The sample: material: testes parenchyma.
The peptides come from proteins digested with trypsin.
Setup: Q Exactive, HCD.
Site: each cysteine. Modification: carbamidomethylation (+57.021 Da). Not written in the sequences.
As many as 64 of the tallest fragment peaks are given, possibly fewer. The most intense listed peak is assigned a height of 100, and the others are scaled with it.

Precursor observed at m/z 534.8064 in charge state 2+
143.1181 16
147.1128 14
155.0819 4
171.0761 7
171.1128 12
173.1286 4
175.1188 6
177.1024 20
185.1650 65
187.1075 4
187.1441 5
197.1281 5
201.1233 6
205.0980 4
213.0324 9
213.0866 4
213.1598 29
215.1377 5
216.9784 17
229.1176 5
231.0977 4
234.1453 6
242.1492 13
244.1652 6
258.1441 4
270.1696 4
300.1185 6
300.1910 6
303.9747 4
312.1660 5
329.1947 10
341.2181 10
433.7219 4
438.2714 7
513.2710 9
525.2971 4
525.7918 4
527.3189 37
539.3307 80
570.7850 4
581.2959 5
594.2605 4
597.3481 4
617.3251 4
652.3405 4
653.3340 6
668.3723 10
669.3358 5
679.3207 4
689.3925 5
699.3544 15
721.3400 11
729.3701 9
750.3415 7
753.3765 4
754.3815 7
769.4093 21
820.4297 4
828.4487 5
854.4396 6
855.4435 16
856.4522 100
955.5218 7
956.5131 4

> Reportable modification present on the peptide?
No.

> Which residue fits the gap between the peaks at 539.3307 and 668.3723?
Subtraction gives 129.0416, which matches the residue mass of glutamate (E) (129.0426).

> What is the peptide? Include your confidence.
IVSTEPLPGR
Match confidence: near certain, 99%
Next best: none found

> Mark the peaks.
mz,ion
155.08,internal PG
175.12,y(1)
185.17,a(2)
187.11,internal VS
213.09,internal TE-H2O
213.16,b(2)
231.10,internal TE
270.17,y(5)++
300.19,b(3)
312.17,y(3)-NH3
329.19,y(3)
539.33,y(5)
668.37,y(6)
856.45,y(8)
955.52,y(9)

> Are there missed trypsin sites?
None present.

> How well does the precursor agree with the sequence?
The theoretical m/z is 534.8060, which gives an error of +0.7 ppm.

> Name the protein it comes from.
La-related protein 7 (LARP7, A0A3Q1LP50), residues 455 to 464.

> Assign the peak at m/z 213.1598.
For m/z 213.1598, the assignment is b(2): the first 2 residues (IV), charge 1+.